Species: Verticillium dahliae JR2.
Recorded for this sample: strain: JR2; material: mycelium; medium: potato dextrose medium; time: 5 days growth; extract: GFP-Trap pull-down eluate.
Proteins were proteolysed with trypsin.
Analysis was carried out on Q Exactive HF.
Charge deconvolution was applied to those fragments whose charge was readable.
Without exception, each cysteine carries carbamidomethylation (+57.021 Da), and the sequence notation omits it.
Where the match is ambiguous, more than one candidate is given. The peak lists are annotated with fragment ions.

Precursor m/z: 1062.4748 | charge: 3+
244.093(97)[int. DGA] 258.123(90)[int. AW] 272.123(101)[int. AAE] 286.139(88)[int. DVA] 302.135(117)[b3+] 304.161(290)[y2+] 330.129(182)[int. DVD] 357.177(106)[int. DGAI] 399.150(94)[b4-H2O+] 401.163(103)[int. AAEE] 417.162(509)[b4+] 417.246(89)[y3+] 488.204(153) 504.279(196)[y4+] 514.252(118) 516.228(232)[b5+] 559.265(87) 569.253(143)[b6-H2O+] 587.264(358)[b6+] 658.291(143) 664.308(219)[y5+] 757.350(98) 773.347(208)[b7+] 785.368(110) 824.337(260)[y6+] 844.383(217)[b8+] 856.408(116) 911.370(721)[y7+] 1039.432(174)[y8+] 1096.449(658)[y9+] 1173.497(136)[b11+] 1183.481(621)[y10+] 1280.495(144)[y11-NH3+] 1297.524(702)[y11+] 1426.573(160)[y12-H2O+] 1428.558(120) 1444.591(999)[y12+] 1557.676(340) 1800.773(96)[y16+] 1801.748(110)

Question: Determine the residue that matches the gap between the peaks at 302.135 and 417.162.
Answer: The gap comes to 115.027. The residue that fits is aspartate (D), residue mass 115.027.

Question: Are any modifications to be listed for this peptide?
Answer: No, none to report.

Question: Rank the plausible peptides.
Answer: {"SDVDVAWAAEEIVDGAIFNSGQSCCSIER": "near certain"}

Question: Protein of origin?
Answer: aldehyde dehydrogenase (NAD(+)) (BJF96_g5385, A0AA45ALE7), residues 244 to 272; the same sequence is also encoded elsewhere (other genes: 1).